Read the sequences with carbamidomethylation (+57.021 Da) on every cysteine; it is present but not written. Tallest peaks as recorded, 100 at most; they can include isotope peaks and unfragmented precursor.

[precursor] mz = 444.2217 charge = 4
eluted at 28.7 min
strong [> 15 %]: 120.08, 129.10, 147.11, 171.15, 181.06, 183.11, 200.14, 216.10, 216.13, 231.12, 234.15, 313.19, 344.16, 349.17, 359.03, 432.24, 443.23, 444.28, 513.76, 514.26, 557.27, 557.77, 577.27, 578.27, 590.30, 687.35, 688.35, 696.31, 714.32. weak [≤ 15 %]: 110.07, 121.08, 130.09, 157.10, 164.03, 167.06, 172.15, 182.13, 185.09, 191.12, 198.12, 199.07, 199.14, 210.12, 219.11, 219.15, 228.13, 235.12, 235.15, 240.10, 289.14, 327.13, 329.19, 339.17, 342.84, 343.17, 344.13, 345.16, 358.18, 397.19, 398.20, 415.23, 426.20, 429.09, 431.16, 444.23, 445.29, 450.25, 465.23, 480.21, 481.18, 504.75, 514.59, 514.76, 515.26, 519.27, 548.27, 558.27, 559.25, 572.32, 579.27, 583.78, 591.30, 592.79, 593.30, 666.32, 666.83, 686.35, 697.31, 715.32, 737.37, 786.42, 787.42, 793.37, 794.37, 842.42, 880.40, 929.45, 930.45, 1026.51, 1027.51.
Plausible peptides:
1. SQQVFASPSKHPMDSK (99%)
Modifications: none
Chemical formula: C76H120N22O25S
Theoretical neutral mass: 1772.8516 Da
Matched intensity: 64%
Precursor neutral mass: 1772.858 Da
Assignments: imm H (110.07); imm F (120.08); imm F 13C (121.08); y1-H2O (129.10); y1-NH3 (130.09); y1 (147.11); internal SP-CO (157.10); internal SP (185.09); internal FA-CO (191.12); b2-NH3 (199.07); internal QV-CO (200.14); b2 (216.10); y2-H2O (216.13); internal FA (219.11); internal QV (228.13); y2 (234.15); internal HP (235.12); y2 13C (235.15); y5++ (289.14); internal PSK (313.19); b3-NH3 (327.13); y9+++ (342.84); y9+++ 13C (343.17); internal PMD (344.13); b3 (344.16); b3 13C (345.16); y3 (349.17); b4-NH3 (426.20); internal PMDS (431.16); internal PSKH (450.25); y8++ (465.23); y4 (480.21); y9-H2O++ (504.75); y9++ (513.76); y9++ 13C (514.26); y9++ 13C2 (514.76); y9++ 13C3 (515.26); y10-H2O++ (548.27); y10++ (557.27); y10++ 13C (557.77); y10++ 13C2 (558.27); y5-H2O (559.25); y5 (577.27); y5 13C (578.27); y5 13C2 (579.27); y11-H2O++ (583.78); b5 (590.30); b5 13C (591.30); y11++ (592.79); y11++ 13C (593.30); y12++ (666.32); y12++ 13C (666.83); y6-H2O (696.31); y6-H2O 13C (697.31); y6 (714.32); y6 13C (715.32); y7 (842.42); y8 (929.45); y8 13C (930.45); y9 (1026.51); y9 13C (1027.51)

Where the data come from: Organism(s): Homo sapiens. Protease used: trypsin. Fragmentation technique: HCD.